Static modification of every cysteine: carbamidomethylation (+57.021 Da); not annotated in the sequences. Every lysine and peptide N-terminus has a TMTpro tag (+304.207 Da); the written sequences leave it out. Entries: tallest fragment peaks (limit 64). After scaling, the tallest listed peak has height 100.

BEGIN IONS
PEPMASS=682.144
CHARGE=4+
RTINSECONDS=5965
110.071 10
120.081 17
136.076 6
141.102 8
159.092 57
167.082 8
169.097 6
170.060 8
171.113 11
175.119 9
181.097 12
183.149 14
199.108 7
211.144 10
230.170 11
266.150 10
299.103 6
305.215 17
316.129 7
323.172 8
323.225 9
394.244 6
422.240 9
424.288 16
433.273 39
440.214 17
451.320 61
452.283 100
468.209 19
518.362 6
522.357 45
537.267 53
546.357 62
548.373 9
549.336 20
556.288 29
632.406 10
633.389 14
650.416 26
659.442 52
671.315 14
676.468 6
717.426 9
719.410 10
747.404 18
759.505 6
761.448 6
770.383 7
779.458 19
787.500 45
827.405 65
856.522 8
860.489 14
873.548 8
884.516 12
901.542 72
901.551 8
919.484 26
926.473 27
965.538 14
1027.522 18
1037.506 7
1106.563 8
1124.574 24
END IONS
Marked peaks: y1 = 451.32 | y2 = 522.36 | y3 = 650.42 | y4 = 779.46 | y5 = 965.54 | b1 = 433.27 | b2 = 546.36 | b3 = 659.44 | b4 = 787.50 | b5 = 901.54 | y3-H2O = 632.41 | y3-NH3 = 633.39 | y4-H2O = 761.45 | b5-NH3 = 884.52 | a2 = 518.36 | a4 = 759.51 | a5 = 873.55 | int. PA-CO = 141.10 | int. PA = 169.10 | int. PI-CO = 183.15 | int. PI = 211.14 | int. PPA = 266.15 | int. WE = 316.13 | int. PPAG = 323.17 | int. PPAGV = 422.24 | int. PAGVD = 440.21 | int. PPAGVD = 537.27 | imm(W) = 159.09 | tag ion = 305.22
Proposed peptides:
  QLLQNPPAGVDPIIWEQAK (99%)
Formula: C113[13C]14H203N27[15N]4O34; Explained intensity: 55%; Cleavages seen: 10 of 18; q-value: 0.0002; Measured neutral mass: 2724.547 Da; Residues the ladder does not order: P6-I14

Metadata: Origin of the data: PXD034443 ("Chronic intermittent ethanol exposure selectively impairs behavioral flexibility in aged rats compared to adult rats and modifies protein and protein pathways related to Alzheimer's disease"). Species sampled: Rattus norvegicus. Conditions of this sample: material: hippocampus; time: young adult (8 weeks old at start); tmt mix: ethanol gavage and water gavage rats; fraction: 6. The protein sample was treated with trypsin for digestion. MS instrument: Q Exactive HF.